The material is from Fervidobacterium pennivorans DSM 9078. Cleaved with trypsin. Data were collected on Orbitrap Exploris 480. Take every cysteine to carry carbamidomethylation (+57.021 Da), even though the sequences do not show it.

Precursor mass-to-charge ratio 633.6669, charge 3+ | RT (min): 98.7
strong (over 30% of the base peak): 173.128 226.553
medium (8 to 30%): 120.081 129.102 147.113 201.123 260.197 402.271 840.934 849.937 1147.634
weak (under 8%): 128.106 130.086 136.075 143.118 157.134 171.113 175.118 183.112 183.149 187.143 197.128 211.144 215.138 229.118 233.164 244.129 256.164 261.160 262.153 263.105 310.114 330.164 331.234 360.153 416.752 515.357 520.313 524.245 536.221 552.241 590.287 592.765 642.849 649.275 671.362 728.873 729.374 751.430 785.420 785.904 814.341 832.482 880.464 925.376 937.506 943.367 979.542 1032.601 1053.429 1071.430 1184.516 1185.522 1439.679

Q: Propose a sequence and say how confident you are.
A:
#1 TVEIDGHDFEQILAALK	99%

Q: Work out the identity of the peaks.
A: imm(F) at 120.081 | y1-H2O at 129.102 | y1-NH3 at 130.086 | y1 at 147.113 | a2 at 173.128 | b2-H2O at 183.112 | b2 at 201.123 | int VE at 229.118 | int LAA at 256.164 | y2 at 260.197 | int DF at 263.105 | int DGH at 310.114 | b3 at 330.164 | y3 at 331.234 | y4 at 402.271 | y5 at 515.357 | y11(2+) at 642.849 | y12(2+) at 671.362 | y13(2+) at 728.873 | y13(2+)+i at 729.374 | y14(2+) at 785.420 | y15-H2O(2+) at 840.934 | y15(2+) at 849.937 | y9 at 1032.601 | y10 at 1147.634

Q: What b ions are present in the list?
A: b2 and b3.

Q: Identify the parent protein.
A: Transketolase (Ferpe_1960, H9UER5), residues 204 to 220.

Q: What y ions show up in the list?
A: y1, y2, y3, y4, y5, y9, y10, y11, y12, y13, y14 and y15.